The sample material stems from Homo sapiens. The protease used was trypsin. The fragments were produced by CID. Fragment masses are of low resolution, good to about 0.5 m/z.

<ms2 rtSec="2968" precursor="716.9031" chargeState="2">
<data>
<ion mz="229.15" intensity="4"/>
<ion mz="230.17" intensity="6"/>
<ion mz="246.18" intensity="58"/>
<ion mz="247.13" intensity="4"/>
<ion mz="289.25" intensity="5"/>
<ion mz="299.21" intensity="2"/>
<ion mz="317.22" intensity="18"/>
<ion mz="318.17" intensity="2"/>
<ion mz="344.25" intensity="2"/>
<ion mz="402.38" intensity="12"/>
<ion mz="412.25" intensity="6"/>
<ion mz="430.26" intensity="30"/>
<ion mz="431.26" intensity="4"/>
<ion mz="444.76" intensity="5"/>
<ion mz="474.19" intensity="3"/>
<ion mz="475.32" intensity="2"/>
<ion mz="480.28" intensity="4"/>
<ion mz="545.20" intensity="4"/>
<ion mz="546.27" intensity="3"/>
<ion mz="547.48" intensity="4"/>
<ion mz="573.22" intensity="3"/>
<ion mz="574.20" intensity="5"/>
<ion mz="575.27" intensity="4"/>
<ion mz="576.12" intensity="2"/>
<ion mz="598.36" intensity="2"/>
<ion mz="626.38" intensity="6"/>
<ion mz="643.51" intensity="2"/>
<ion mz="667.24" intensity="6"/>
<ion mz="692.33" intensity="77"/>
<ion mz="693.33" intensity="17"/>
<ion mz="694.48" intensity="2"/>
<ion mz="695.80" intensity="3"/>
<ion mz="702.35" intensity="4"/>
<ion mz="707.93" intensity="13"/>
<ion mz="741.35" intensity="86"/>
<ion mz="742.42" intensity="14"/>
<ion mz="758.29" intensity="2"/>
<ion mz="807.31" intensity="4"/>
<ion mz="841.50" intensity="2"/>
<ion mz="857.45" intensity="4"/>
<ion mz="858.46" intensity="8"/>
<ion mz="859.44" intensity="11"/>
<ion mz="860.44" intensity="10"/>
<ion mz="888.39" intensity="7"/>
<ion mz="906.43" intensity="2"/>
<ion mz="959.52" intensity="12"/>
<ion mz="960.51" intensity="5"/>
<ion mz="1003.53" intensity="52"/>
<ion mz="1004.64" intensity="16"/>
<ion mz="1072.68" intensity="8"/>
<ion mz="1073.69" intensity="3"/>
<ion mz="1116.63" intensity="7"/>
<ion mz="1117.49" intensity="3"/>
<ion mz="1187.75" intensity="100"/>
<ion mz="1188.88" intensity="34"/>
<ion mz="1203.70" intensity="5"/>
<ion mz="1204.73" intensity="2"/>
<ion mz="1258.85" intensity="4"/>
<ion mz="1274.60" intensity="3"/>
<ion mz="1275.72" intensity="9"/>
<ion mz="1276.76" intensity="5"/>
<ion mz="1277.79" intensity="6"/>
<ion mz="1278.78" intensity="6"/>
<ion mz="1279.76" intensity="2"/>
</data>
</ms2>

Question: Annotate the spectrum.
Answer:
246.18  y2 +AR
474.19  y4 +ID
545.20  y5 +A
692.33  y6 +F
807.31  y7 +D
906.43  y8 +V
1003.53  y9 +P
1116.63  y10 +L
317.22  b1 +[TMT6plex]-S
430.26  b2 +L
626.38  b4 +PV
741.35  b5 +D
959.52  b7 +FA
1072.68  b8 +I
1187.75  b9 +D
229.15  y2-NH3
412.25  b2-H2O
289.25  a1
402.38  a2
598.36  a4
707.93  prec-H2O^2
431.26  b2 isotope
693.33  y6 isotope
742.42  b5 isotope
960.51  b7 isotope
1004.64  y9 isotope
1073.69  b8 isotope
1117.49  y10 isotope
1188.88  b9 isotope

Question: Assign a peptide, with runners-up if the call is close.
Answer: [TMT6plex]-SLPVDFAIDAR (0.99)

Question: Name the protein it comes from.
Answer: Filamin-B (FLNB, O75369), residues 1535 to 1545.